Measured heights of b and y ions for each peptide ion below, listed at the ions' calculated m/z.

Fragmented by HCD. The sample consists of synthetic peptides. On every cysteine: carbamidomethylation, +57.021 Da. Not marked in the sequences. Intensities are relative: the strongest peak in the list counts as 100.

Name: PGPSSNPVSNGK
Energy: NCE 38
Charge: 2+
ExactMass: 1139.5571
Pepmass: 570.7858
peaks:
- [147.113, 26, "y1+"]
- [155.081, 60, "b2+"]
- [204.134, 32, "y2+"]
- [252.134, 4, "b3+"]
- [318.177, 18, "y3+"]
- [339.166, 4, "b4+"]
- [405.209, 64, "y4+"]
- [426.198, 6, "b5+"]
- [493.749, 36, "y10++"]
- [504.278, 6, "y5+"]
- [540.241, 22, "b6+"]
- [601.330, 100, "y6+"]
- [637.294, 6, "b7+"]
- [715.373, 19, "y7+"]
- [802.405, 28, "y8+"]
- [889.437, 38, "y9+"]
- [937.437, 14, "b10+"]
- [986.490, 16, "y10+"]
- [1043.512, 40, "y11+"]

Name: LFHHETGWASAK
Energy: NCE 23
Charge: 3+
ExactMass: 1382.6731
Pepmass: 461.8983
peaks:
- [147.113, 17, "y1+"]
- [261.160, 10, "b2+"]
- [305.182, 5, "y3+"]
- [332.664, 8, "b5++"]
- [360.687, 5, "y7++"]
- [376.219, 13, "y4+"]
- [383.188, 15, "b6++"]
- [398.219, 16, "b3+"]
- [493.738, 16, "y9++"]
- [504.738, 12, "b8++"]
- [535.278, 10, "b4+"]
- [540.257, 16, "b9++"]
- [562.268, 100, "y10++"]
- [583.773, 6, "b10++"]
- [619.320, 18, "y6+"]
- [635.802, 60, "y11++"]
- [664.320, 7, "b5+"]
- [720.367, 9, "y7+"]
- [822.389, 5, "b7+"]

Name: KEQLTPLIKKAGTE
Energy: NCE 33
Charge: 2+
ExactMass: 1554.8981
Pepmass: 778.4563
peaks:
- [148.060, 6, "y1+"]
- [249.108, 6, "y2+"]
- [258.145, 14, "b2+"]
- [306.130, 3, "y3+"]
- [377.167, 4, "y4+"]
- [386.203, 20, "b3+"]
- [478.792, 7, "y9++"]
- [499.287, 19, "b4+"]
- [505.262, 51, "y5+"]
- [529.316, 4, "y10++"]
- [590.377, 14, "b10++"]
- [600.335, 39, "b5+"]
- [625.895, 21, "b11++"]
- [633.357, 45, "y6+"]
- [649.888, 11, "y12++"]
- [654.406, 11, "b12++"]
- [697.388, 3, "b6+"]
- [704.930, 16, "b13++"]
- [714.409, 11, "y13++"]
- [746.441, 15, "y7+"]
- [810.472, 11, "b7+"]
- [859.525, 5, "y8+"]
- [923.556, 21, "b8+"]
- [956.578, 100, "y9+"]
- [1051.651, 12, "b9+"]
- [1057.625, 33, "y10+"]
- [1170.709, 13, "y11+"]
- [1179.746, 6, "b10+"]
- [1298.768, 8, "y12+"]
- [1427.810, 6, "y13+"]

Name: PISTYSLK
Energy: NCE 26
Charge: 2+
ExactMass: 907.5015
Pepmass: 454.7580
peaks:
- [147.113, 6, "y1+"]
- [211.144, 19, "b2+"]
- [260.197, 3, "y2+"]
- [298.176, 3, "b3+"]
- [347.229, 4, "y3+"]
- [399.224, 1, "b4+"]
- [510.292, 4, "y4+"]
- [562.287, 1, "b5+"]
- [611.340, 6, "y5+"]
- [649.319, 2, "b6+"]
- [698.372, 100, "y6+"]
- [762.403, 1, "b7+"]
- [811.456, 32, "y7+"]

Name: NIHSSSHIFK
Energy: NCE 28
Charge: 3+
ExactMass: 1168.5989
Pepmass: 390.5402
peaks:
- [147.113, 95, "y1+"]
- [228.134, 12, "b2+"]
- [272.666, 12, "y4++"]
- [294.181, 59, "y2+"]
- [316.182, 5, "y5++"]
- [359.698, 5, "y6++"]
- [365.193, 15, "b3+"]
- [382.178, 19, "b7++"]
- [403.214, 20, "y7++"]
- [407.265, 27, "y3+"]
- [438.720, 5, "b8++"]
- [452.225, 4, "b4+"]
- [471.743, 100, "y8++"]
- [512.254, 11, "b9++"]
- [528.285, 19, "y9++"]
- [539.257, 67, "b5+"]
- [718.388, 16, "y6+"]
- [763.348, 4, "b7+"]
- [805.420, 28, "y7+"]

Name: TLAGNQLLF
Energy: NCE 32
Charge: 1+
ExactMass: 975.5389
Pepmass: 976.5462
peaks:
- [215.139, 41, "b2+"]
- [286.176, 23, "b3+"]
- [343.198, 14, "b4+"]
- [457.241, 46, "b5+"]
- [585.299, 100, "b6+"]
- [698.383, 71, "b7+"]
- [762.414, 13, "y7+"]